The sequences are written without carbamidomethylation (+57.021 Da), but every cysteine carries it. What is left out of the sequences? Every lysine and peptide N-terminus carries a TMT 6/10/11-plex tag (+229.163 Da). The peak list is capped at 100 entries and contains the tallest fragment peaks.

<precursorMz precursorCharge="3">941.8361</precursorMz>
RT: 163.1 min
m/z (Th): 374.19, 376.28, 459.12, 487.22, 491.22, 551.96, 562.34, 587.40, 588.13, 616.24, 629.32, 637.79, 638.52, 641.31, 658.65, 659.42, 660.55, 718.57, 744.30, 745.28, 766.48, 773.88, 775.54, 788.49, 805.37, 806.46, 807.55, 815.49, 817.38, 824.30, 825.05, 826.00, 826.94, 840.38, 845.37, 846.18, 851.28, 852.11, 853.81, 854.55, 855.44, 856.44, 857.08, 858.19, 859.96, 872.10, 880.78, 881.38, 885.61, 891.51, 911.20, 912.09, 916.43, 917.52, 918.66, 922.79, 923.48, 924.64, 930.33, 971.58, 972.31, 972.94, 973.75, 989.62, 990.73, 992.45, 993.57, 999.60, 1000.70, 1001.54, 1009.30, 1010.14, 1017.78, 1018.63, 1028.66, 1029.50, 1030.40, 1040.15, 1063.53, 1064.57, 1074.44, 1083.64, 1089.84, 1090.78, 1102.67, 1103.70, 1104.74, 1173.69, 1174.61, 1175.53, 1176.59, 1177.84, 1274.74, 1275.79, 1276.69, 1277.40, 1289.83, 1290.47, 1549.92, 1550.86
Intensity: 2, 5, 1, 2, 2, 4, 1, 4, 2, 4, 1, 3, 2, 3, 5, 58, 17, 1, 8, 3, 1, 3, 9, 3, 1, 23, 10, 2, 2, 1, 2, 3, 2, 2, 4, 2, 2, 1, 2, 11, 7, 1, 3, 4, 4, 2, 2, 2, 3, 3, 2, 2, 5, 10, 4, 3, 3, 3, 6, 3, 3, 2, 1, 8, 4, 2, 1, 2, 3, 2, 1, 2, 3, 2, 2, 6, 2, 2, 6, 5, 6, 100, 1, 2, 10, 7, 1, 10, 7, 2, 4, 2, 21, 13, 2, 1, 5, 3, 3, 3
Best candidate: IVDEATMIATPEFLEQFPADK - firm
Molecular formula: C123[13C]8H205N25[15N]2O39S
Calculated monoisotopic mass: 2822.4818 Da
Precursor mass error: +1.7 ppm
Matched intensity: 44%
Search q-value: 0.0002
Source protein: Ubiquitin hydrolase (PAPYR_2143, A0ABQ8UTZ8)
Location: 31-51
Residues whose order the peaks leave open: I1-M7, P11-L14, E15-Q16, P18-D20
Interpreted peaks:
376.28  y1
659.42  y4
806.46  y5
1063.53  y7
1549.92  y11
775.54  y11(2+)
826.00  y12(2+)
989.62  b7
1102.67  b8
1173.69  b9
1274.74  b10
788.49  y5-H2O
917.52  y6-NH3
971.58  b7-H2O
815.49  b13-H2O(2+)
660.55  y4 M+1
807.55  y5 M+1
918.66  y6-NH3 M+1
990.73  b7 M+1
1064.57  y7 M+1
1103.70  b8 M+1
1174.61  b9 M+1
1275.79  b10 M+1
1550.86  y11 M+1

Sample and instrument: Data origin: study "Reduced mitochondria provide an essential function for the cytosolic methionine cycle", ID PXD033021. Derived from Paratrimastix pyriformis. Recorded for this sample: material: cells; tmt channels: differential centrifugation subcellular fractions (LOPIT). The digesting enzyme was trypsin. The instrument in this experiment was Orbitrap Fusion; ions were fragmented by CID. Fragment masses are of low resolution, good to about 0.5 m/z.